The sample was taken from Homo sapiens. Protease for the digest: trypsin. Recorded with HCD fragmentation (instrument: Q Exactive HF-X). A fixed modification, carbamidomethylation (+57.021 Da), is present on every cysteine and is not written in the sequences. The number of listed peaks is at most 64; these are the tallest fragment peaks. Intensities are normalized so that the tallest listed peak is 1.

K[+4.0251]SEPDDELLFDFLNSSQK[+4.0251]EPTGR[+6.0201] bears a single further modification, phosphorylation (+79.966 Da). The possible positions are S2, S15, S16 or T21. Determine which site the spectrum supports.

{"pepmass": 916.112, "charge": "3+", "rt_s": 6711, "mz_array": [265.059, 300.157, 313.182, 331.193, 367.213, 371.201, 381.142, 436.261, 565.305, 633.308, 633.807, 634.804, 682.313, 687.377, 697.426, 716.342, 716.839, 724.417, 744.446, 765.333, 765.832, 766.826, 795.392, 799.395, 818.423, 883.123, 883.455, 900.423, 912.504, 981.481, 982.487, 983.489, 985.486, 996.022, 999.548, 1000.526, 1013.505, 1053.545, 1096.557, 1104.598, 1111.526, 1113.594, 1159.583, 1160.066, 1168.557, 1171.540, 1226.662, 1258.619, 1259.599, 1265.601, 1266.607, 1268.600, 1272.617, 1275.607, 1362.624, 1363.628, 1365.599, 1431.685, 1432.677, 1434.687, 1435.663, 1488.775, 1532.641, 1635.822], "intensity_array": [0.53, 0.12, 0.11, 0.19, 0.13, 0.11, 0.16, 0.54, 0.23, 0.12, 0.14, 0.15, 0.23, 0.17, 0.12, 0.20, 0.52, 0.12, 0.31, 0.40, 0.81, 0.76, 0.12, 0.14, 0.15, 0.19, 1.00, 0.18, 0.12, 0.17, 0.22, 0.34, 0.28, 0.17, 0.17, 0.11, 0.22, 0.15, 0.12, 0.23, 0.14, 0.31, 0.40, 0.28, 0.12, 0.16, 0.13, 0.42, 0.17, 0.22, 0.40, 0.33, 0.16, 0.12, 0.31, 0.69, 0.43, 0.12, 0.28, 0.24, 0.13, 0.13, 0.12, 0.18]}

With the modification on S2 there is a fit to y10 at 1113.594, y20++ at 1159.583 and y14 at 1635.822; with it on S15 there is not. The fragment evidence, y10 at 1113.594, y20++ at 1159.583 and y14 at 1635.822, agrees with S2 but not with S16. It is S2, and not T21, that fits y4 at 436.261, y10 at 1113.594 and y20++ at 1159.583. The modification is placed on S2, which gives K[+4.0251]S[+79.9663]EPDDELLFDFLNSSQK[+4.0251]EPTGR[+6.0201].

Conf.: confident, 99%
Fragment ions: y4 (436.261); y5 (565.305); y6 (697.426); y8 (912.504); y9 (999.548); y10 (1113.594); y11 (1226.662); y12++ (687.377); y13 (1488.775); y14 (1635.822); y14++ (818.423); y17++ (996.022); y18++ (1053.545); y20++ (1159.583); y10-NH3 (1096.557); y22-H3PO4++ (1258.619); b3-H3PO4 (331.193); b8-H3PO4 (900.423); b9-H3PO4 (1013.505); b11-H3PO4 (1275.607); precursor-H3PO4+++ (883.455)